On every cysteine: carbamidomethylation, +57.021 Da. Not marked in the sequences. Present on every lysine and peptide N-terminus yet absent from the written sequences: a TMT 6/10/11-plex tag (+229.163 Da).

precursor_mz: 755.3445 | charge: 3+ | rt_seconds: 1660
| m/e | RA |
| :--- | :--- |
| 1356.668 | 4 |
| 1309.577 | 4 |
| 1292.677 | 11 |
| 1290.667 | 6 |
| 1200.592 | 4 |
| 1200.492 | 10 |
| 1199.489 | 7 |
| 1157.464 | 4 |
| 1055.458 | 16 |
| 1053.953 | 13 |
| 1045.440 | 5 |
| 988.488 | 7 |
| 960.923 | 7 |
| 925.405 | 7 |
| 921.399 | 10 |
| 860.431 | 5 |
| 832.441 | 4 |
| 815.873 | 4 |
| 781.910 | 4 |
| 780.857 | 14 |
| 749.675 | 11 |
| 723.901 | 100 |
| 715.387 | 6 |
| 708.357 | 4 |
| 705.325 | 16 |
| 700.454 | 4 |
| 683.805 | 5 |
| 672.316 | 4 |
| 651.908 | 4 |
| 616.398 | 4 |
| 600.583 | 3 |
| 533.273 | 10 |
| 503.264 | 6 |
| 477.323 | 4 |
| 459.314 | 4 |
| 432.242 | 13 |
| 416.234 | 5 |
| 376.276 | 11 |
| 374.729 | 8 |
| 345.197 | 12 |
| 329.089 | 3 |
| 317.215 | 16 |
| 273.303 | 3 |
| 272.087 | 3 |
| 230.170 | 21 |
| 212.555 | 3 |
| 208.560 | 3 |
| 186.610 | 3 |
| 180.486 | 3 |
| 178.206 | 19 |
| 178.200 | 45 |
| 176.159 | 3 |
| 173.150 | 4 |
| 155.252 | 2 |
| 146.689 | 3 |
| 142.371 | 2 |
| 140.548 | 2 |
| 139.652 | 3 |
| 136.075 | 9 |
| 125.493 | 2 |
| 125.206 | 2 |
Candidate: DASSDSEYDSDDDRTK
Assignment confidence: very strong, 99%
Formula: C85[13C]8H144N22[15N]2O41
Theoretical neutral mass: 2263.0130 Da
Precursor mass error: -0.6 ppm
Backbone bonds with an ion: 11 of 15
Protein: Eukaryotic translation initiation factor 5B (Eif5b, Q05D44)
Position in protein: 582-597
Species: Mus musculus
Order taken from the database: S4-D5, S6-E7, Y8-D9, S10-D11
Ion assignments:
376.276  y1
477.323  y2
317.215  y3^2+
374.729  y4^2+
432.242  y5^2+
533.273  y7^2+
672.316  y9^2+
345.197  b1
416.234  b2
503.264  b3
705.325  b5
921.399  b7
1199.489  b9
459.314  y2-H2O
616.398  y3-NH3
749.675  parent-NH3^3+
136.075  imm Y
230.170  cleaved tag
1200.492  b9 isotope

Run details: Sample species: Mus musculus. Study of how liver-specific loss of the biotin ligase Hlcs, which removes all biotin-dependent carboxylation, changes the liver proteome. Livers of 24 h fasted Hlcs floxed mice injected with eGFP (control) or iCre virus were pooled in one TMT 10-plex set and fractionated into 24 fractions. The digesting enzyme was trypsin. Instrument used: Orbitrap Fusion Lumos. Fragmentation used: HCD.